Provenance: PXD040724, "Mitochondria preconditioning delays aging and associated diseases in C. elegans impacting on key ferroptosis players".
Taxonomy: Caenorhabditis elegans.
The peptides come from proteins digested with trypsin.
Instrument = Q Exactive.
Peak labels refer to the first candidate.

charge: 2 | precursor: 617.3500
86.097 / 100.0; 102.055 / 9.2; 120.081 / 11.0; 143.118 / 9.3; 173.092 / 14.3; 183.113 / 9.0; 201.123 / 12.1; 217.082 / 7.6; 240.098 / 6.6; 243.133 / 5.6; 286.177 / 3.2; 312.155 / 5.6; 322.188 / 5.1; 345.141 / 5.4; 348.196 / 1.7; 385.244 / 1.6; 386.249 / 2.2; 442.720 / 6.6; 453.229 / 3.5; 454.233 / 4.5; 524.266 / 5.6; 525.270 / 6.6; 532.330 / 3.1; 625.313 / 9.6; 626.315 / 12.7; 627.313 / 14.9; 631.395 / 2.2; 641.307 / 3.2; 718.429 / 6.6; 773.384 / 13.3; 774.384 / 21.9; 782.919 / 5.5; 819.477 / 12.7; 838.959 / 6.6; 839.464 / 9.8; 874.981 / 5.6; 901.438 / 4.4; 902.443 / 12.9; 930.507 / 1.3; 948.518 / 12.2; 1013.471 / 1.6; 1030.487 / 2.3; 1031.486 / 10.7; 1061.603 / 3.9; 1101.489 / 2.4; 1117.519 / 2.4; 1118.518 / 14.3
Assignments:
* 86.097 = imm(L/I)
* 173.092 = b2
* 819.477 = y7
* 948.518 = y8
* 102.055 = imm(E)
* 718.429 = y6
* 1061.603 = y9
* 286.177 = b3
* 532.330 = y4
* 631.395 = y5
* 930.507 = y8-H2O
Possible peptides: {"TAIETSVMLLR": "99%"}
Elemental formula: C53H96N14O17S | Calculated monoisotopic mass: 1232.6799 Da | Share of listed intensity explained: 39% | Cleavages seen: 6 of 10 | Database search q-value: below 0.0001 | Protein's organism: Caenorhabditis elegans | Stretches of unproven order: T1-A2, M8-R11